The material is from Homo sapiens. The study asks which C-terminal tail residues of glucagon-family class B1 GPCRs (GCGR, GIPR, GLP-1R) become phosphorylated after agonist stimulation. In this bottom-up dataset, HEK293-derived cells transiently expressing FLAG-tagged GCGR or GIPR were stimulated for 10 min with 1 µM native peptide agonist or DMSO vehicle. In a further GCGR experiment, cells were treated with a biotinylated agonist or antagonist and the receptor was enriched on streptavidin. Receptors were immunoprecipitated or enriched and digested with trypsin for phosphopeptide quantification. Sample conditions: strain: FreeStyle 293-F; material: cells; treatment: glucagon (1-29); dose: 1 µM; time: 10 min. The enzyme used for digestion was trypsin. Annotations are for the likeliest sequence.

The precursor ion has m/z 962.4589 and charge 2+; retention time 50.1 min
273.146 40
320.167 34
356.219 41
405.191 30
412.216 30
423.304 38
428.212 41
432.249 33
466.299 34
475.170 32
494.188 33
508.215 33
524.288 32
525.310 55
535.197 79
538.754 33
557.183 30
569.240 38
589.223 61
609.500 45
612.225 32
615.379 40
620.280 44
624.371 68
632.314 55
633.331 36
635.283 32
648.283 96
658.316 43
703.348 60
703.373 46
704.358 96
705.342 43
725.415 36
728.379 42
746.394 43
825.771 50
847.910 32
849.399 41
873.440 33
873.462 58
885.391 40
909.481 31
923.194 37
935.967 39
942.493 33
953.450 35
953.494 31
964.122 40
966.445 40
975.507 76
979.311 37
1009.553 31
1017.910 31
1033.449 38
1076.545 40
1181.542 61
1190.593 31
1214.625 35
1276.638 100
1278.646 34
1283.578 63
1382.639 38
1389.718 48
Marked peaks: y5 (632.314); y6 (703.348); y8 (873.462); y12 (1276.638); y13 (1389.718); b4 (535.197); b5 (648.283); b9-H2O (1033.449); p-H2O^2 (953.450)
ID: [Carbamidomethyl]-AVC[Carbamidomethyl]M[Oxidation]LSNTTAVAEAWAR
P(correct): 40%
Could also be: another sequence or form - 60%
Precursor neutral mass: 1922.903 Da